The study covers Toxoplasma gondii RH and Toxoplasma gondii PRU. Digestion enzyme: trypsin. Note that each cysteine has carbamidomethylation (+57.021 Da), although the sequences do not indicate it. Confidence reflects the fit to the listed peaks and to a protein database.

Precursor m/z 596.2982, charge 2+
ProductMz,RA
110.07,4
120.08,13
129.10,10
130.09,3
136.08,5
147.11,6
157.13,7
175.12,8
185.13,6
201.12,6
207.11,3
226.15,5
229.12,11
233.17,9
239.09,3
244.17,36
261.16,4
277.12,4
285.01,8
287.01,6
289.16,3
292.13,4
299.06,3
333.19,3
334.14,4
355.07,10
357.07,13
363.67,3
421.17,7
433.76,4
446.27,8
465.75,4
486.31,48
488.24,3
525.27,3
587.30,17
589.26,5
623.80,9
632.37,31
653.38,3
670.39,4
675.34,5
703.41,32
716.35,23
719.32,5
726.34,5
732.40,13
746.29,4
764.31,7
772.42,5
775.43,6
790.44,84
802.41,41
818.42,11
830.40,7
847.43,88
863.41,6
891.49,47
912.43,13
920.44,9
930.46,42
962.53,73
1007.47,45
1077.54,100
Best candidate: LASGFEVEDPK
Probability correct: 99%
Modifications: none; Elemental formula: C53H82N12O19; Monoisotopic mass: 1190.5819 Da; Organism: Toxoplasma gondii
Annotation: Imm-F 120.08, y1-H2O 129.10, y1-NH3 130.09, y1 147.11, a2 157.13, b2 185.13, y2-H2O 226.15, y2 244.17, y4 488.24, y5 587.30, y6 716.35, y7 863.41, y8 920.44, y9 1007.47